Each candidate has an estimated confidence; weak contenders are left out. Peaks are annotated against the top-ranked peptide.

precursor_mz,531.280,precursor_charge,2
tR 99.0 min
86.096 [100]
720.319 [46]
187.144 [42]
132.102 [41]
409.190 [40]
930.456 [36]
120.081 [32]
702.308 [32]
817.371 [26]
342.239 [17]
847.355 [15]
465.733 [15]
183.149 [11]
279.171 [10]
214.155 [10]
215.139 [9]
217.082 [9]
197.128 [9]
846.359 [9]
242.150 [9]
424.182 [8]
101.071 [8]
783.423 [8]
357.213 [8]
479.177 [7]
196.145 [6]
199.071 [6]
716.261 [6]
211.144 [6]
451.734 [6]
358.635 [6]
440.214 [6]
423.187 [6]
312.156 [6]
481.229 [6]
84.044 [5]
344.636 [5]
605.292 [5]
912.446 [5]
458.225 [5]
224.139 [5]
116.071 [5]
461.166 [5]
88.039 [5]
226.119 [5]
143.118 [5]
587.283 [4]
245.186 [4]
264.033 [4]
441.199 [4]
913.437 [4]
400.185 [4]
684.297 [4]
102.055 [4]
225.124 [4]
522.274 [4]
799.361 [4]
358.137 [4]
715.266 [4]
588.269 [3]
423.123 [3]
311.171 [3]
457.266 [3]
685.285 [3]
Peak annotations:
ion	m/z
y1	132.102
y2	245.186
y3	342.239
y4	457.266
b2	242.150
b4	458.225
b5	605.292
b6	720.319
b7	817.371
b8	930.456
b2-H2O	224.139
b2-NH3	225.124
b3-H2O	311.171
b3-NH3	312.156
b4-H2O	440.214
b4-NH3	441.199
b5-H2O	587.283
b5-NH3	588.269
b6-H2O	702.308
b7-H2O	799.361
b8-H2O	912.446
b8-NH3	913.437
a1	101.071
a2	214.155
precursor-H2O++	522.274
internal PL-CO	183.149
internal SE-H2O	199.071
internal PL	211.144
internal SE	217.082
internal SEFD	479.177
E-H2O immonium	84.044
L/I immonium	86.096
D immonium	88.039
E immonium	102.055
F immonium	120.081
Call: QLSEFDPLL
Match confidence: 99%
Lower-ranked matches: none in contention
Modifications: none | Molecular formula: C49H76N10O16 | Bond coverage: 6 of 8 | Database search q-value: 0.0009 | Protein: E3 ubiquitin-protein ligase RNF31 (RNF31, Q96EP0) | Organism: Homo sapiens | Measured neutral mass: 1060.545 Da | Order not fixed by the main ion series: Q1-L2, S3-E4

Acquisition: This sample is of Homo sapiens origin. Experimental condition: run type: fraction series; strain: SK-N-MC expressing HLA-A*02:01; material: cells; health: Ewing sarcoma; treatment: interferon gamma; dose: 100 IU/mL; time: 24 h; extract: HLA class I peptides (bb7.2 immunoprecipitation); fraction: 1. No protease was used to prepare these peptides. Fragmentation by HCD; spectra measured on Orbitrap Fusion.